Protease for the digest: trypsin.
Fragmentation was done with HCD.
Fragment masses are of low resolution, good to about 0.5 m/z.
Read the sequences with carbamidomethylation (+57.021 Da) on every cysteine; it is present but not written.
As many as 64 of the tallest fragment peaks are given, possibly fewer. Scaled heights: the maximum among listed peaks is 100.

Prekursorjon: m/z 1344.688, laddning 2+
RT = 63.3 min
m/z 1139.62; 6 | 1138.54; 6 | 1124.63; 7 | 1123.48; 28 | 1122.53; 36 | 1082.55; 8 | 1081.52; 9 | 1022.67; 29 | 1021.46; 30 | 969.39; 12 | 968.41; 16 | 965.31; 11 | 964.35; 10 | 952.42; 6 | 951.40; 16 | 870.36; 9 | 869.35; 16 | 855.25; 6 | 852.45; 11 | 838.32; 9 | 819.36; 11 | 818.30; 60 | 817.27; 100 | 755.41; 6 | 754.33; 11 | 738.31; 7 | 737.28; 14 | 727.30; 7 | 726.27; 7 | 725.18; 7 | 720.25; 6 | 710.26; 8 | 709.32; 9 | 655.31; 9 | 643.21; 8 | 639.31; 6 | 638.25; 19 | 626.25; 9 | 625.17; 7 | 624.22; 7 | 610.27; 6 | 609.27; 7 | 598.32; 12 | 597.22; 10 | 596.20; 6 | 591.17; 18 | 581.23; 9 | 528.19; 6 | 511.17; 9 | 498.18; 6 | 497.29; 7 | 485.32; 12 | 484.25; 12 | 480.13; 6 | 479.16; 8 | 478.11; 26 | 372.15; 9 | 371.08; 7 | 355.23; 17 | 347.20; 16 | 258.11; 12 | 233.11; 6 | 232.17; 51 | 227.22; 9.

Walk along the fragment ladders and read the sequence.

Precursor: m/z 1344.688; charge: 2+; neutral mass: 2687.361 Da.

Stepping through the y ions from the C-terminus, beginning from water plus a proton (19.018):
y2 232.17: +213.15 = a gap consistent with G + R, or N + V
y3 347.20: +115.03 = D
y4 478.11: +130.91 = M
y5 591.17: +113.06 = L/I
y6 720.25: +129.08 = E
y7 817.27: +97.02 = P
y8 964.35: +147.08 = F
y9 1021.46: +57.11 = G
y10 1122.53: +101.07 = T
Last y ion to MH+: 1565.84 = unidentified residues

Beginning at a proton (1.007), read the b ions from the N-terminus:
b2 227.22: +226.21 = a gap consistent with E + P, or L/I + L/I
b3 355.23: +128.01 = K/Q
b4 484.25: +129.02 = E
b5 598.32: +114.07 = N
b6 655.31: +56.99 = G
b7 754.33: +99.02 = V
b8 869.35: +115.02 = D
b9 968.41: +99.06 = V
b10 1081.52: +113.11 = L/I
b11 1138.54: +57.02 = G

From b 1138.54, y 1122.53 and the neutral mass: 428.31 = unidentified residues

Together the steps give <gap 226.21>(K/Q)ENGVDVLG<gap 428.31>TGFPELMD<gap 213.15>, with each open stretch written as its mass. Mass does not tell L from I, so L stands for either.

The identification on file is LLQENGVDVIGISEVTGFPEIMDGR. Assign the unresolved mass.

226.21 Da is LL, whose residues add up to 226.168.
428.31 Da is ISEV, whose residues add up to 428.227.
213.15 Da is GR, whose residues add up to 213.123.
The whole peptide comes to 2687.348 Da, against 2687.361 measured.

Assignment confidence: 99%
Assignments: 227.22 [b_2] | 232.17 [y_2] | 347.20 [y_3] | 355.23 [b_3] | 478.11 [y_4] | 479.16 [y_4 13C] | 484.25 [b_4] | 581.23 [b_5-17] | 591.17 [y_5] | 598.32 [b_5] | 638.25 [b_6-17] | 639.31 [b_6-17 13C] | 655.31 [b_6] | 720.25 [y_6] | 737.28 [b_7-17] | 738.31 [b_7-17 13C] | 754.33 [b_7] | 755.41 [b_7 13C] | 817.27 [y_7] | 818.30 [y_7 13C] | 852.45 [b_8-17] | 869.35 [b_8] | 870.36 [b_8 13C] | 951.40 [b_9-17] | 952.42 [b_9-17 13C] | 964.35 [y_8] | 968.41 [b_9] | 969.39 [b_9 13C] | 1021.46 [y_9] | 1081.52 [b_10] | 1122.53 [y_10] | 1123.48 [y_10 13C] | 1138.54 [b_11]